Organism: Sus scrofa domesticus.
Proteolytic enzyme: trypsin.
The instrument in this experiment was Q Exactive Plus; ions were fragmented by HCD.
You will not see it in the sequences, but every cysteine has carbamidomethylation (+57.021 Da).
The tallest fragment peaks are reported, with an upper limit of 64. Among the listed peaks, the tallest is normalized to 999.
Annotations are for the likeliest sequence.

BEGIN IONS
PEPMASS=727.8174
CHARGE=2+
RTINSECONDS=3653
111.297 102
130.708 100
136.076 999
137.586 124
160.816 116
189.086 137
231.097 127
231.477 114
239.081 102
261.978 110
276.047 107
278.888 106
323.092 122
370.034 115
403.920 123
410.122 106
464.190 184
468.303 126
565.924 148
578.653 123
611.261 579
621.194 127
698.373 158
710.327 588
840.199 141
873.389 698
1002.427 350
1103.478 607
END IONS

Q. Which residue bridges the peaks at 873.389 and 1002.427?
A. Gap of 129.038 observed, consistent with residue mass 129.043 for glutamate (E).

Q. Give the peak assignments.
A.
* 464.19 = y3+
* 611.26 = y4+
* 710.33 = y5+
* 873.39 = y6+
* 1002.43 = y7+
* 1103.48 = y8+
* 189.09 = b2+
* 231.10 = int TE
* 136.08 = imm(Y)

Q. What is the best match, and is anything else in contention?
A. TSYTEYVFCRE
Probability: 99%

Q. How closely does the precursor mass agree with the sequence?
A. The error is +1.3 ppm relative to the theoretical m/z of 727.8165.

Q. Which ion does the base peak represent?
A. The identity of the m/z 136.076 peak is imm(Y): the immonium ion of tyrosine.

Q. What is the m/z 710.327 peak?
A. m/z 710.327 is identified as y5+, representing the last 5 residues (VFCRE), charge 1+.

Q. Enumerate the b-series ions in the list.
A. b2.